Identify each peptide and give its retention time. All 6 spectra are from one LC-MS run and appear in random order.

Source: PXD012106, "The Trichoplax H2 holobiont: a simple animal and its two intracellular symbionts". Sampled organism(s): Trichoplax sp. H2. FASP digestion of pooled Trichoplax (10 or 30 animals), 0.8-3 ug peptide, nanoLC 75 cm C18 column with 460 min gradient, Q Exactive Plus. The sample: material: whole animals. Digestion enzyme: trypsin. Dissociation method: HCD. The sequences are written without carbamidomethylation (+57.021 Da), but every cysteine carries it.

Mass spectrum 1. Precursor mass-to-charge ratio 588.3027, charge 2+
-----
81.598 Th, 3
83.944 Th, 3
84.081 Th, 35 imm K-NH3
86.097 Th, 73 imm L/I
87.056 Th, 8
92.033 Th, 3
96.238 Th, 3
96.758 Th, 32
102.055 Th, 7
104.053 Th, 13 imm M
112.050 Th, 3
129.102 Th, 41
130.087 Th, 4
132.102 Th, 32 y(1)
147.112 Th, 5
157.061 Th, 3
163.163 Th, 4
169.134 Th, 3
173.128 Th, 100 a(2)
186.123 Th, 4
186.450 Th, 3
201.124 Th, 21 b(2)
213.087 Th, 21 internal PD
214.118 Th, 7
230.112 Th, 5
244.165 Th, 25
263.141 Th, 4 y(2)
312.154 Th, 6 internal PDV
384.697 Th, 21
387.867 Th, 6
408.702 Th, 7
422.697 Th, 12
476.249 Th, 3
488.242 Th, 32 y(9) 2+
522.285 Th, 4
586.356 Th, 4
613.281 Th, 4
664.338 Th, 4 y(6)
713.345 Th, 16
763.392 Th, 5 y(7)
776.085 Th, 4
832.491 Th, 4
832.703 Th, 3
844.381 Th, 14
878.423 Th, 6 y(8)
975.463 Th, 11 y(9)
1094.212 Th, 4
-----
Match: SLPDVKSADML (confident, 99%)
RT: 338.0 min

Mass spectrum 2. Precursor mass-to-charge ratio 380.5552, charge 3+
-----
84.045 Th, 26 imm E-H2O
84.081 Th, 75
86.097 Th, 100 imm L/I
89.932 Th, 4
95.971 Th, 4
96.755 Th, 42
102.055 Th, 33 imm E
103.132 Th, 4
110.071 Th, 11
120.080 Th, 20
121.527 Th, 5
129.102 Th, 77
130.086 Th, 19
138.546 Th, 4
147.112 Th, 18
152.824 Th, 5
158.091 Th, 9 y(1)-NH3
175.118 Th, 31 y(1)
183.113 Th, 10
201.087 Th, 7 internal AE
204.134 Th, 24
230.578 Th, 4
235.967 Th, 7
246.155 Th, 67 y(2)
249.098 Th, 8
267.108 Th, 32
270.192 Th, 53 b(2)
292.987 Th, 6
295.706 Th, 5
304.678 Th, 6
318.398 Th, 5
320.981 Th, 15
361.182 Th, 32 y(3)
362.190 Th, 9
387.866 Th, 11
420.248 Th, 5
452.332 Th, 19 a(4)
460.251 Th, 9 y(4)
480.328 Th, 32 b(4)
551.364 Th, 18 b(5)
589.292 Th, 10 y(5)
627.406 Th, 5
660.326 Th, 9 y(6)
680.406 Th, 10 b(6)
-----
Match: RIPLAEVDAR (confident, 99%)
RT: 353.3 min

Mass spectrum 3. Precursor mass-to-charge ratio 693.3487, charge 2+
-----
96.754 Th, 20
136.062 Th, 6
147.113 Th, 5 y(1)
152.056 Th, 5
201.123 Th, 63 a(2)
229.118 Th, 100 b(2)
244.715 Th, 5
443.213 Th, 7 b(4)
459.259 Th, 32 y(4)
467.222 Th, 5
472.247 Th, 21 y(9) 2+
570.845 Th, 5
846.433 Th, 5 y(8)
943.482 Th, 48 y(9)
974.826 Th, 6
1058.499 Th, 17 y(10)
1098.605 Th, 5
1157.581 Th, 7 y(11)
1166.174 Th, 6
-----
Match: VEVDPNTTAPTNK (confident, 99%)
RT: 197.3 min

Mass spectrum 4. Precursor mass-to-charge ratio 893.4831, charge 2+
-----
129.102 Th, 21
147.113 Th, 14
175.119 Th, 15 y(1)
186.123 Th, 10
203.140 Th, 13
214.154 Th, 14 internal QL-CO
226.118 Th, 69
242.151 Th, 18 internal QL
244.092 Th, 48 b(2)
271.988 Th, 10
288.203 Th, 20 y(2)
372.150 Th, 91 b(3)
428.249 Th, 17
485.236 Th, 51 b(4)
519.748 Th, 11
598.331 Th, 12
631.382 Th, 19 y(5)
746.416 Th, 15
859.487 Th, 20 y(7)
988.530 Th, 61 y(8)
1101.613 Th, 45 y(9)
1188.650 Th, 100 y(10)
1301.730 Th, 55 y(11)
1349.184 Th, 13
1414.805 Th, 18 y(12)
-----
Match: NEQLLSLELDITELR (confident, 99%)
RT: 398.9 min

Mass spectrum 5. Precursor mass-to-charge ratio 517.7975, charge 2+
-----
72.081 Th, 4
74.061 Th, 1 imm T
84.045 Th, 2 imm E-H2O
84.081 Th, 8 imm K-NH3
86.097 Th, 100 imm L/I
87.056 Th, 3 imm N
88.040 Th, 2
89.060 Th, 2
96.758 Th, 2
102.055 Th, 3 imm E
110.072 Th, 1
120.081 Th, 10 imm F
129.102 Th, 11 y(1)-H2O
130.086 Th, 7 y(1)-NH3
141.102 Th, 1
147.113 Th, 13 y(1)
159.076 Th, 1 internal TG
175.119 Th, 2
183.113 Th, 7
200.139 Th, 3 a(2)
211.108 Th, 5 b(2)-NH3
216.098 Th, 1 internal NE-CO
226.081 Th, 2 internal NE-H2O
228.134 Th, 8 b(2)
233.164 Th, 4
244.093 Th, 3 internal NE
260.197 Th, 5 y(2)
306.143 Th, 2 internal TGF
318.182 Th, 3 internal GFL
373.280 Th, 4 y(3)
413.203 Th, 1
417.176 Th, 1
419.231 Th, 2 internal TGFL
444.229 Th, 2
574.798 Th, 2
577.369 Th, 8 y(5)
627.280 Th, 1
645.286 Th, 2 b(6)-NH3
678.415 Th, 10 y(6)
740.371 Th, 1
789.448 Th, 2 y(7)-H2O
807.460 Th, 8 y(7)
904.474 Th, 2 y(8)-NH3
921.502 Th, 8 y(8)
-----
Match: INETGFLIK (confident, 99%)
RT: 343.9 min

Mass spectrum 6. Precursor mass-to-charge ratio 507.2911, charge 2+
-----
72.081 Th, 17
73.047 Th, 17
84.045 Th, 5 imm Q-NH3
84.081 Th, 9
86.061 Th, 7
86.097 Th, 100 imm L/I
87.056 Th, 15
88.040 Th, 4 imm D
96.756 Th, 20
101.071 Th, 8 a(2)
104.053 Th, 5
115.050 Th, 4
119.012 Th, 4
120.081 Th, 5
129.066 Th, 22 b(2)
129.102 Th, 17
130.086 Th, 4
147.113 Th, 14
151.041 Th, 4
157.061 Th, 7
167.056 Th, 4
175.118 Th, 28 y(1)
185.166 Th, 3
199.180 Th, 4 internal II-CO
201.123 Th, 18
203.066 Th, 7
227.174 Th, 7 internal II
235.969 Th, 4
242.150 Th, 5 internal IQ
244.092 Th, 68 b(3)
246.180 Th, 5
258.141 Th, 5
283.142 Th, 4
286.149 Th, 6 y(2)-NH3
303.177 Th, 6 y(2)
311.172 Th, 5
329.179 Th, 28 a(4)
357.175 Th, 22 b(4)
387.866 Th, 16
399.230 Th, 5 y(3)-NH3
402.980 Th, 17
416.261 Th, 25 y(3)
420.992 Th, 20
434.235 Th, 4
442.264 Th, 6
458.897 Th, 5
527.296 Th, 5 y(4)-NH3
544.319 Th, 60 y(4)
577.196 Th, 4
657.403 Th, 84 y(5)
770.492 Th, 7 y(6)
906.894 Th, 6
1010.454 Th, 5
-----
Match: AGDIIQLQR (confident, 99%)
RT: 307.0 min